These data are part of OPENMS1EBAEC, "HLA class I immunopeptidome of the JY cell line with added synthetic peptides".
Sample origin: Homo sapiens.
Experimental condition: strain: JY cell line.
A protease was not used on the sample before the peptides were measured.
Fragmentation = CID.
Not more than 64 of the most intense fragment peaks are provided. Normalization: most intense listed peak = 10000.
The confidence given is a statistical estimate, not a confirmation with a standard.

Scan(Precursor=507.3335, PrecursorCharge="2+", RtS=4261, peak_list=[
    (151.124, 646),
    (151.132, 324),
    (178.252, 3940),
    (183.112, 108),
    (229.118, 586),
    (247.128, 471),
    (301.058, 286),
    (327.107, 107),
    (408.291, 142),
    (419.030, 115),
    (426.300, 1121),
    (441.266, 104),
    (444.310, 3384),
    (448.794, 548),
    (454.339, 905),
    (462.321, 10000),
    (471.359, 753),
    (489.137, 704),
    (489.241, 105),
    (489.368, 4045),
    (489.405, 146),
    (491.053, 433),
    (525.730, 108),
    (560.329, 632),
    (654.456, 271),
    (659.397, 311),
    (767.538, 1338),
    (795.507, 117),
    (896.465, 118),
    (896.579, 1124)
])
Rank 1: KILVSLIEV
Confidence: very high, 99%
Runners-up: none found
Elemental formula: C48H88N10O13
Precursor error: -0.8 ppm
Intensity explained: 19%
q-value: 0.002
Protein: Ubiquitin-associated domain-containing protein 1 (UBAC1, Q9BSL1)
Organism: Homo sapiens
Peak assignments:
767.538,b7
896.579,b8
454.339,b4
560.329,y5
229.118,y2-H2O
448.794,b8++
247.128,y2
659.397,y6
654.456,b6